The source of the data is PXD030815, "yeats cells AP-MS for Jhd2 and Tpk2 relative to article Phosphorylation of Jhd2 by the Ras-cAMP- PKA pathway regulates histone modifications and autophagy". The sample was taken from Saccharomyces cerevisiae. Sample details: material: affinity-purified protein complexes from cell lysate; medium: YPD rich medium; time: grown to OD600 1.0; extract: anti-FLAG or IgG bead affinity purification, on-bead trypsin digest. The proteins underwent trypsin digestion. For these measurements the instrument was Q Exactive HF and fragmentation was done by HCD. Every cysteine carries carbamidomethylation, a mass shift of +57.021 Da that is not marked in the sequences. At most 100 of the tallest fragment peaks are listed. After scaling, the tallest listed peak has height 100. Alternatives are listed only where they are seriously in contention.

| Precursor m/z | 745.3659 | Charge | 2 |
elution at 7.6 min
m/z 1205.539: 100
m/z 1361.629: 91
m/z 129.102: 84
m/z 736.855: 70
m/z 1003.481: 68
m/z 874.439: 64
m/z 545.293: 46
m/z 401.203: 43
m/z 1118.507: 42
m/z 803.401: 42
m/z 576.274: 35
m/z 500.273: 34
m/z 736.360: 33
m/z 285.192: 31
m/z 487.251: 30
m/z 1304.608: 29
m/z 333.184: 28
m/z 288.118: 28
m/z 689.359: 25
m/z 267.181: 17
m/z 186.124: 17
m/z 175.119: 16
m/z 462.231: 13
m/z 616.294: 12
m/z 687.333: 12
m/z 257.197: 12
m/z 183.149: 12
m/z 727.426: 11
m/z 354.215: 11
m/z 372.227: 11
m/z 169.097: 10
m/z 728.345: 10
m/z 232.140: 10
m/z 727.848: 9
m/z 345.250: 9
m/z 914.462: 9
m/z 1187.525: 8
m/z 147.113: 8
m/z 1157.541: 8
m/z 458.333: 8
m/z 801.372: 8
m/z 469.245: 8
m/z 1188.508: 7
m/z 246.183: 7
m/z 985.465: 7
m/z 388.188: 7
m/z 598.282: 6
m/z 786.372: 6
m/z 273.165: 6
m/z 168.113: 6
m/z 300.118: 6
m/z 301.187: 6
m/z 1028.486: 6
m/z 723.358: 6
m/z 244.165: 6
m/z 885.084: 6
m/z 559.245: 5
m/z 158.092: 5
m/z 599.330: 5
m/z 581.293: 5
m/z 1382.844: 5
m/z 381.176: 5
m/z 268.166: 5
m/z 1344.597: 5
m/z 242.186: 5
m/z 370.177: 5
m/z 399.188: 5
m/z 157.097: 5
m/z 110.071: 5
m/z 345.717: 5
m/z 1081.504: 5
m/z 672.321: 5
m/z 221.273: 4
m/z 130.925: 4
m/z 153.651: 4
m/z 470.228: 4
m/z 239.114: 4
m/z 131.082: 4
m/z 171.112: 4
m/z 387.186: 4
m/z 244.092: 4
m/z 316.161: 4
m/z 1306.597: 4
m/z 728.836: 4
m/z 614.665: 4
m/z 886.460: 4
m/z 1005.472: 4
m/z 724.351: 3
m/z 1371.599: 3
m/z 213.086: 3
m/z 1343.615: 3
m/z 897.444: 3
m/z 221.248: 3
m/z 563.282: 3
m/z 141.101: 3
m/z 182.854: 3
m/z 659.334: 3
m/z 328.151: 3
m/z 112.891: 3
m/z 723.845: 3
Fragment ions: {"175.119": "y1", "232.140": "y2", "462.231": "y4", "576.274": "y5", "689.359": "y6", "803.401": "y7", "874.439": "y8", "1003.481": "y9", "1118.507": "y10", "1205.539": "y11", "1304.608": "y12", "1361.629": "y13", "186.124": "b2", "285.192": "b3", "372.227": "b4", "487.251": "b5", "616.294": "b6", "687.333": "b7", "801.372": "b8", "914.462": "b9", "1157.541": "b11", "158.092": "y1-NH3", "316.161": "y3-NH3", "559.245": "y5-NH3", "786.372": "y7-NH3", "985.465": "y9-H2O", "1187.525": "y11-H2O", "1188.508": "y11-NH3", "1343.615": "y13-H2O", "1344.597": "y13-NH3", "168.113": "b2-H2O", "169.097": "b2-NH3", "267.181": "b3-H2O", "268.166": "b3-NH3", "354.215": "b4-H2O", "469.245": "b5-H2O", "470.228": "b5-NH3", "598.282": "b6-H2O", "257.197": "a3", "659.334": "a7", "886.460": "a9", "736.360": "precursor-H2O^2", "736.855": "precursor-NH3^2", "129.102": "internal GV-CO", "157.097": "internal GV", "244.092": "internal NE", "288.118": "internal ETG"}
Candidate: KGVSDEANLNETGR
Estimated confidence: confident, 99%
Elemental formula: C59H100N20O25; Calculated monoisotopic mass: 1488.7168 Da; Precursor error: +0.3 ppm; Share of listed intensity explained: 72%; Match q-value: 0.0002; Organism: Saccharomyces cerevisiae; Termini: one end was not made by the enzyme